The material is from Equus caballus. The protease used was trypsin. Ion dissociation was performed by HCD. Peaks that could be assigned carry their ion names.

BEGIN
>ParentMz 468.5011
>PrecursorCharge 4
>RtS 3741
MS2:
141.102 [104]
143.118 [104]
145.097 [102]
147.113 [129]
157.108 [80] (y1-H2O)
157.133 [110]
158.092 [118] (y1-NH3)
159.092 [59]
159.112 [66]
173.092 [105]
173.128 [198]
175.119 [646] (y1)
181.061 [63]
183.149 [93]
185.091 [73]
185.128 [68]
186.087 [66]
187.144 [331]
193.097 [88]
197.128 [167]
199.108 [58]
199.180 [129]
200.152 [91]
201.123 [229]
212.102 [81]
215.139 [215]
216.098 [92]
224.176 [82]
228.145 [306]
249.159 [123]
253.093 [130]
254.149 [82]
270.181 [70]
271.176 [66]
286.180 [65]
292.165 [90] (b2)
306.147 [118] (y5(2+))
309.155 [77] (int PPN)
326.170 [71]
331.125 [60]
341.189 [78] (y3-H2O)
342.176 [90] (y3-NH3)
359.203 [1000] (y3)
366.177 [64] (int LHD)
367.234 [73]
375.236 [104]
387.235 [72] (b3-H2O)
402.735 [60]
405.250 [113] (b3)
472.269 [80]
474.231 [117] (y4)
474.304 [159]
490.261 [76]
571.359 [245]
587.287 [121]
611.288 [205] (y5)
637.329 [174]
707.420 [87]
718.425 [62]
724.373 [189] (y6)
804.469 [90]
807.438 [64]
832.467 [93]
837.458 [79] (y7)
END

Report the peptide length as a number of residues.
Residue count: 16.

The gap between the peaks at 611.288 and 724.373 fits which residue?
A residue mass of 113.084, that of leucine or isoleucine (L/I), matches the observed gap of 113.085.

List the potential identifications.
YKLPPNTGYILHDPSR
Estimated confidence: 99%
Further peaks fit a co-eluting peptide: SQDIKNFPSVLR [z=3] - 216.098 = b2, 331.125 = b3, 474.304 = y4, 571.359 = y5, 718.425 = y6, 832.467 = y7